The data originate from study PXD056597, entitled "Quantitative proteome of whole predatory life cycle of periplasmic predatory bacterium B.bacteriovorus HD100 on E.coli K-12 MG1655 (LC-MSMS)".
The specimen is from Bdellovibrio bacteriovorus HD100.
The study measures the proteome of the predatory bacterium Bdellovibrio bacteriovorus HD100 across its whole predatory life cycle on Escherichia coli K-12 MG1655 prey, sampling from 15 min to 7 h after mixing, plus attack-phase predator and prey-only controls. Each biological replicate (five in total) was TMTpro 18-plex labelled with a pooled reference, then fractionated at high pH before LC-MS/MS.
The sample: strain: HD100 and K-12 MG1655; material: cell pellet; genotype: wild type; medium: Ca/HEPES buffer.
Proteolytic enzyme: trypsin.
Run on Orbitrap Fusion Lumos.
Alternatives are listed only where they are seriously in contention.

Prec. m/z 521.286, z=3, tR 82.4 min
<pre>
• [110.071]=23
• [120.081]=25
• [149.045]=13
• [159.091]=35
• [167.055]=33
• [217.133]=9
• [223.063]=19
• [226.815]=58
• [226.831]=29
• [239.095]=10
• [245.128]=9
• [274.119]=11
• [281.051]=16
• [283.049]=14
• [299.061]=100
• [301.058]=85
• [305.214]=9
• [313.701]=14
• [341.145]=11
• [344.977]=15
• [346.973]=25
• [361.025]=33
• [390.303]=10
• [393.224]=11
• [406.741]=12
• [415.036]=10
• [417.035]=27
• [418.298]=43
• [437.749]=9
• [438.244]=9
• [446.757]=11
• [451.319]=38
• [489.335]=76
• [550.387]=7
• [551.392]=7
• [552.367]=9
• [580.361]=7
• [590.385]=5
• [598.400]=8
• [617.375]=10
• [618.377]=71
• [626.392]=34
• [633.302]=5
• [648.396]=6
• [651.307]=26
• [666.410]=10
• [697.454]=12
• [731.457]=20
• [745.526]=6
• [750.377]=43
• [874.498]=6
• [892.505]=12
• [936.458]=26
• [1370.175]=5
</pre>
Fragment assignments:
489.34,b2+
418.30,b1+
750.38,y6+
159.09,W immonium
626.39,b3+
651.31,y5+
936.46,y7+
120.08,F immonium
110.07,H immonium
313.70,b3++
406.74,b4++
393.22,y3+
390.30,a1+
305.21,cleaved tag
598.40,a3+
633.30,y5-H2O+
ID: (tmtpro)-LAHWVEEFAR (prob. 99%)
Theoretical neutral mass: 1560.8374 Da
Explained intensity: 34%
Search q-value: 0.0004
Source protein: Ppx/GppA phosphatase N-terminal domain-containing protein (Bd0061, Q6MRL6)
Looks chimeric with: (tmtpro)-IAELAGFSVPENTK(tmtpro)/4 at m/z 521.80, with y1+ 451.32, y2+ 552.37, b3+ 618.38, y3+ 666.41, b4+ 731.46, y5+ 892.51